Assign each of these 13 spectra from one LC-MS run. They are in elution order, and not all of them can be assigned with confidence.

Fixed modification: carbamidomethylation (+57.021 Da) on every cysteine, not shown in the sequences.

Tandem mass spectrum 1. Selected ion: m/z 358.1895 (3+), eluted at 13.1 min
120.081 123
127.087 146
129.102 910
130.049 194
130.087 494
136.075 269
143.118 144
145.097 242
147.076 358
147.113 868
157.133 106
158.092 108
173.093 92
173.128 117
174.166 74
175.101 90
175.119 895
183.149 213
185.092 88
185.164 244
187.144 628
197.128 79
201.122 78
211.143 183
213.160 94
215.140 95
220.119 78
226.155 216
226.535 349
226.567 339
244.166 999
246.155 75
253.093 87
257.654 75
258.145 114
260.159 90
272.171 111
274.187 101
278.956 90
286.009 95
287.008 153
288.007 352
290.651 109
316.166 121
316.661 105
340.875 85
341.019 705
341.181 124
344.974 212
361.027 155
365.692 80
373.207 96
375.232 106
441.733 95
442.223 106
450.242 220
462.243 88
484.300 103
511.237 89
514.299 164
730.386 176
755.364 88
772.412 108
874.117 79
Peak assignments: nothing assigned
Putative peptide: no reliable match

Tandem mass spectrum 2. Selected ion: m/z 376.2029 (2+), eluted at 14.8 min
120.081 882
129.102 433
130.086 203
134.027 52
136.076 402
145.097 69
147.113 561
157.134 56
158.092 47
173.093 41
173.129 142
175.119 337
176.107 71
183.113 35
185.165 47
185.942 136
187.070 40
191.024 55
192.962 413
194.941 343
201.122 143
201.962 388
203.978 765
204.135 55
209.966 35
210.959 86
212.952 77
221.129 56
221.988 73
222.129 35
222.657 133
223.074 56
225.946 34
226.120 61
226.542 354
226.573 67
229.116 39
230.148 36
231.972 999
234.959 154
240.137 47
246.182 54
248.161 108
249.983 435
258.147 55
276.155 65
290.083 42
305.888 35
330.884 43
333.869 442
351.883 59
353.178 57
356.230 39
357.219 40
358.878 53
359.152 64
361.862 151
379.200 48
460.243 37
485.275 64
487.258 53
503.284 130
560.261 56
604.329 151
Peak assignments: nothing assigned
Putative peptide: unknown

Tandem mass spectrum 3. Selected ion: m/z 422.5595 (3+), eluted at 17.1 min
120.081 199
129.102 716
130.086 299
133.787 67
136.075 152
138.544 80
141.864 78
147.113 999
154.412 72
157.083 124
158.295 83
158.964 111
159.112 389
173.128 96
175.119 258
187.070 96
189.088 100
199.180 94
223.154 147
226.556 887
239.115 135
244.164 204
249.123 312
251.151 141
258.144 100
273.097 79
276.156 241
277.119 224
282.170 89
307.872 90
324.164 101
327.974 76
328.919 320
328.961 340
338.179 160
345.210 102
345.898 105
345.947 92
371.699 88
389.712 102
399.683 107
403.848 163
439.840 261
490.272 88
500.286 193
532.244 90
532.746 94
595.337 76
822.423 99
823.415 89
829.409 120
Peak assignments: 147.113: y1, 244.164: y2, 345.210: y3, 371.699: y6^2+, 829.409: y7, 324.164: b3, 129.102: y1-H2O, 130.086: y1-NH3, 159.112: a2, 338.179: int HIS, 136.075: imm. Y
Putative peptide: SVHISPYHTPK
Posterior probability: 0.85
Runners-up: another sequence or form (confidence 0.15)
Mass error: +0.2 ppm | Share of listed intensity explained: 35% | Backbone bonds with an ion: 6 of 10

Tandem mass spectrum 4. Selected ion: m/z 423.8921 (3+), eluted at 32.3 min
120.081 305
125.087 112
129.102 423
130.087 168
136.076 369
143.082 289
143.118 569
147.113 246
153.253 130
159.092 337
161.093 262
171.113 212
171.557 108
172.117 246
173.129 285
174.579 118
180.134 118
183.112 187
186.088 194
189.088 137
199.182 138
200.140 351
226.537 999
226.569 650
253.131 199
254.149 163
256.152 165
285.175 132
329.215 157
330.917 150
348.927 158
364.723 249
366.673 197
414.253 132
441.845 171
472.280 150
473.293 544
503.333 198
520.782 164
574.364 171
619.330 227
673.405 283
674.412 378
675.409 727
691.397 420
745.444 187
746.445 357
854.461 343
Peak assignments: 147.113: y1, 503.333: y4, 691.397: y6, 854.461: y7, 189.088: b2, 129.102: y1-H2O, 130.087: y1-NH3, 200.140: y3-NH3^2+, 161.093: a2, 136.076: imm. Y
Putative peptide: STNLYGMSLRK
Posterior probability: 0.85
Runners-up: another sequence or form (confidence 0.15)
Mass error: -0.2 ppm | Share of listed intensity explained: 22% | Backbone bonds with an ion: 5 of 10

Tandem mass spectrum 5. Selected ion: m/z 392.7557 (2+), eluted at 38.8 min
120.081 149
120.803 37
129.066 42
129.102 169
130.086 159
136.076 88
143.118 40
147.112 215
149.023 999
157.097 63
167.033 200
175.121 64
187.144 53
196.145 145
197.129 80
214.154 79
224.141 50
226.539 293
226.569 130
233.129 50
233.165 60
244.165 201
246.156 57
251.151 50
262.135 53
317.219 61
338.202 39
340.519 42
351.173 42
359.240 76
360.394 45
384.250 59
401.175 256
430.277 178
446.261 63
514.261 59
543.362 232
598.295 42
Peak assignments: 175.121: y1, 246.156: y2, 359.240: y3, 430.277: y4, 543.362: y5, 224.141: b2-H2O, 214.154: a2
Putative peptide: QILALAR
Posterior probability: 0.90
Runners-up: none in contention
Mass error: +0.2 ppm | Share of listed intensity explained: 16% | Backbone bonds with an ion: 5 of 6

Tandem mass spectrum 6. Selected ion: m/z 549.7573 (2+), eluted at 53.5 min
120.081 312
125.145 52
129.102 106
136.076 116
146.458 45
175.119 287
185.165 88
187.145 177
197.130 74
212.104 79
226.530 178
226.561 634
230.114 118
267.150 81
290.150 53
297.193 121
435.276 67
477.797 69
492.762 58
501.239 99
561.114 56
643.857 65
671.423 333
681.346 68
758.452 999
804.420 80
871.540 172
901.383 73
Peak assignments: nothing assigned
Putative peptide: unknown

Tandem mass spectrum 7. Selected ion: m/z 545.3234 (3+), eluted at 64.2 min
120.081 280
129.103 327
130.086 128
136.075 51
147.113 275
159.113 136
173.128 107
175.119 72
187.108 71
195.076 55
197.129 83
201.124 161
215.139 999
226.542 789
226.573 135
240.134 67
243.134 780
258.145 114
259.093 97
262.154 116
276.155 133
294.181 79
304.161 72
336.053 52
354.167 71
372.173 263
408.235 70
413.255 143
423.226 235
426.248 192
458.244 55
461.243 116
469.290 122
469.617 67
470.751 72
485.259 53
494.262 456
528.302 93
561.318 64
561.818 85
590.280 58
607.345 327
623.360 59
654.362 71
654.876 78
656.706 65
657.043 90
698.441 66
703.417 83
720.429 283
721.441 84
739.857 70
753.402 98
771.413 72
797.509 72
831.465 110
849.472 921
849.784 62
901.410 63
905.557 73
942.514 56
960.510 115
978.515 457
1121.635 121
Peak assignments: nothing assigned
Putative peptide: none found
A peptide near this m/z would explain some peaks: LEELIAFEK, 2+, precursor 546.30. Ions: 147.113: y1, 243.134: b2, 276.155: y2, 372.173: b3, 423.226: y3, 485.259: b4, 494.262: y4, 607.345: y5, 720.429: y6, 849.472: y7, 978.515: y8

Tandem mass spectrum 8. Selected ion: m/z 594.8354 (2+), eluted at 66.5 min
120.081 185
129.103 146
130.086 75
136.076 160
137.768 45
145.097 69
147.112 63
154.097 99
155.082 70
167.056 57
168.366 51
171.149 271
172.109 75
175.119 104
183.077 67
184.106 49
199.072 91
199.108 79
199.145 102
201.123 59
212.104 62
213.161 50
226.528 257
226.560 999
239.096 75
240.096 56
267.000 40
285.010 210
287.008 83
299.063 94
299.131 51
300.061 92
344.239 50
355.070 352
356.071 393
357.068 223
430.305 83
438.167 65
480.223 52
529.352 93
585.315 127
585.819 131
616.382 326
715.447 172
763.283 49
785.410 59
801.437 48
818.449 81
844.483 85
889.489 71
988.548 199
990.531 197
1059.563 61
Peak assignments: 147.112: y1, 430.305: y4, 818.449: y7, 889.489: y8, 990.531: y9, 199.145: b2, 129.103: y1-H2O, 130.086: y1-NH3, 171.149: a2
Putative peptide: VVTASWDGLIK
Posterior probability: 0.90
Runners-up: none in contention
Mass error: +1.0 ppm | Share of listed intensity explained: 16% | Backbone bonds with an ion: 5 of 10

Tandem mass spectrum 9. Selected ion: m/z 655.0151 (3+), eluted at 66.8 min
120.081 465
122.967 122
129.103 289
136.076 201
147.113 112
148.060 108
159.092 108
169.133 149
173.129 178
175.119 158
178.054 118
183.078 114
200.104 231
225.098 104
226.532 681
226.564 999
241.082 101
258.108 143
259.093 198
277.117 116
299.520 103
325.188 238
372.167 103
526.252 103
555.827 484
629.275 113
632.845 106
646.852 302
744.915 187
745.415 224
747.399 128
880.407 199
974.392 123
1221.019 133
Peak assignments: nothing assigned
Putative peptide: unknown

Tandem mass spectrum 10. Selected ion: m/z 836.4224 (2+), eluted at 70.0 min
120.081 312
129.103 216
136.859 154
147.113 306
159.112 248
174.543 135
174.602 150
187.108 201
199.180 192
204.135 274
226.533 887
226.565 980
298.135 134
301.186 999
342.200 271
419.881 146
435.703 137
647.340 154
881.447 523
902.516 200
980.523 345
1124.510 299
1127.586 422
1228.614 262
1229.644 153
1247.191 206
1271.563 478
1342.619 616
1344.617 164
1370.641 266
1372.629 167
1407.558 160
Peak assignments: 647.340: y6, 881.447: y8, 980.523: y9, 1127.586: y10, 1228.614: y11, 187.108: b2, 298.135: b3-H2O, 159.112: a2, 120.081: imm. F
Putative peptide: SVEQTFVSFNSISAR
Posterior probability: 0.90
Runners-up: none in contention
Mass error: +2.3 ppm | Share of listed intensity explained: 26% | Backbone bonds with an ion: 6 of 14

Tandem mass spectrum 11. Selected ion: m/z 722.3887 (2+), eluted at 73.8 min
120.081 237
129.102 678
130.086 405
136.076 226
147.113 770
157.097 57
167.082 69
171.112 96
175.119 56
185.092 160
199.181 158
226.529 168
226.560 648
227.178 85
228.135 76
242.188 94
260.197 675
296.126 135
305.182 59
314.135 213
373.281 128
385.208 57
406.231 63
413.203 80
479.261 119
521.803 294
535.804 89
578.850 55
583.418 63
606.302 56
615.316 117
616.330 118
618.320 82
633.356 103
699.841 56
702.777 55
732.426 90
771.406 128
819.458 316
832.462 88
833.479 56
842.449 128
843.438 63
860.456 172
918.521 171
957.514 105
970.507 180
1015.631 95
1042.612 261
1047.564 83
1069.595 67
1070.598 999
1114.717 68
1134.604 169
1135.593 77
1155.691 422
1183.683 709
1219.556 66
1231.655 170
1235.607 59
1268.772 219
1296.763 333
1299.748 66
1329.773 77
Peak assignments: nothing assigned
Putative peptide: no peptide assigned

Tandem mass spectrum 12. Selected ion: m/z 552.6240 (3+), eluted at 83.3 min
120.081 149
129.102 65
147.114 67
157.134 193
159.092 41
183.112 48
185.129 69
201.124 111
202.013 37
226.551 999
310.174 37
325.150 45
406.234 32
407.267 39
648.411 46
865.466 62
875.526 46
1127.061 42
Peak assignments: 147.114: y1, 310.174: y2, 865.466: y7, 185.129: b2, 129.102: y1-H2O, 406.234: y3-NH3, 157.134: a2, 120.081: imm. F, 159.092: imm. W
Putative peptide: ALFSSWVASHFIYK
Posterior probability: 0.80
Runners-up: another sequence or form (confidence 0.20)

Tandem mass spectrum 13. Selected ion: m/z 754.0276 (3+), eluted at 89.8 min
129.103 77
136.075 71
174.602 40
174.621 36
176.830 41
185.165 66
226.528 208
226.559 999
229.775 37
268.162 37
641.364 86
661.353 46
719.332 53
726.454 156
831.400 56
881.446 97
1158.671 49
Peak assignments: 661.353: y6, 881.446: y8, 719.332: b7, 129.103: y1-H2O, 185.165: a2, 136.075: imm. Y
Putative peptide: LVTSSCAIVADMMGYTANVEK
Posterior probability: 0.60
Runners-up: another sequence or form (confidence 0.40)

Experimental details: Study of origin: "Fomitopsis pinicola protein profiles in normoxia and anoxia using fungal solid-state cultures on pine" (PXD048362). The specimen is from Fomitopsis pinicola. The proteins underwent trypsin digestion. The measurements were made on Orbitrap Exploris 480.